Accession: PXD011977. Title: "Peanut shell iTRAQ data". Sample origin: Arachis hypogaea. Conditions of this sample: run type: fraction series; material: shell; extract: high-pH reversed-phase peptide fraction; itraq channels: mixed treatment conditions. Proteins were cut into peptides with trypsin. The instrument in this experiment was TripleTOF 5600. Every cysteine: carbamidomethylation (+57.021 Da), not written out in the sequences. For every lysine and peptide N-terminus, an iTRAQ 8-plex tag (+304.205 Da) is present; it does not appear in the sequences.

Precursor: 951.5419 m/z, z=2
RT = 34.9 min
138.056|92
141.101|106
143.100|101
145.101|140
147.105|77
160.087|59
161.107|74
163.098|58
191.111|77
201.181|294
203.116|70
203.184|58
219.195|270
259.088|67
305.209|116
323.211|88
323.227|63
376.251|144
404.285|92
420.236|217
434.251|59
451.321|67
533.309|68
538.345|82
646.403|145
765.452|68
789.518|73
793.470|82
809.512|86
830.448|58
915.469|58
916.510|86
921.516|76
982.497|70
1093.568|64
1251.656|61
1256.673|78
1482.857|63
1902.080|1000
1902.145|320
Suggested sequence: DLIFQGDASISK
Probability: 99%
Modified residues: only the fixed ones | Precursor error: -1.4 ppm | Bonds covered: 8 of 11
Explained peaks:
* 305.209 = intact tag
* 420.236 = b1
* 451.321 = y1
* 538.345 = y2
* 646.403 = b3
* 793.470 = b4
* 809.512 = y5
* 921.516 = b5
* 1093.568 = b7
* 1251.656 = b9
* 1256.673 = y9
* 1482.857 = y11